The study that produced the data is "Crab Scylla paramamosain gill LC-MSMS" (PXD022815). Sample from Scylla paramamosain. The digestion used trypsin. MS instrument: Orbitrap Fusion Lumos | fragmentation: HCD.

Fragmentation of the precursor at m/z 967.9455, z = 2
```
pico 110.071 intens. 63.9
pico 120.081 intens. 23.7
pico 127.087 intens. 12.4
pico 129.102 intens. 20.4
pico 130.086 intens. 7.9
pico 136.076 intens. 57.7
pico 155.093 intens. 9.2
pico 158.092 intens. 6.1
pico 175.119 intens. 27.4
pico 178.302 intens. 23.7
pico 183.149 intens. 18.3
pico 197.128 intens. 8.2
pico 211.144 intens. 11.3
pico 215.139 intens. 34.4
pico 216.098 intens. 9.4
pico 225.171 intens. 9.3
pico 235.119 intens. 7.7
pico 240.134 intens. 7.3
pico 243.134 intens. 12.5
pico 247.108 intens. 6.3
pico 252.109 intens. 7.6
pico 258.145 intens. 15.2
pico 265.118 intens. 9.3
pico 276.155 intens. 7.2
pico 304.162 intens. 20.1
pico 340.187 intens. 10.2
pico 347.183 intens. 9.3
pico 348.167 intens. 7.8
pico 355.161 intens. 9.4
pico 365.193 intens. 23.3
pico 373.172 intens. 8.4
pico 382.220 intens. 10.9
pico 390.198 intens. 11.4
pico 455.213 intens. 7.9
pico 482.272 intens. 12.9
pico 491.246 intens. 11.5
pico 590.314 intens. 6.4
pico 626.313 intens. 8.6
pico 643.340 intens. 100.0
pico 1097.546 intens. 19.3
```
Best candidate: ELYTSDEPIEDPIEER
Estimated probability: 90%
Precursor mass error: -1.5 ppm | Explained intensity: 50% | Backbone bonds with an ion: 5 of 15 | From protein: Moesin/ezrin/radixin homolog 1 (O3P69_005045, A0AAW0U9Q2) | Protein positions: 600-615
Peak labels: y5 = 643.340 | imm. Y = 136.076 | a2 = 215.139 | y1 = 175.119 | y2 = 304.162 | y9 = 1097.546 | int. PI-CO = 183.149 | b2 = 243.134 | int. PI = 211.144 | int. EPI = 340.187 | int. YT = 265.118 | y5-NH3 = 626.313 | int. DEPI = 455.213 | int. YT-H2O = 247.108 | y1-NH3 = 158.092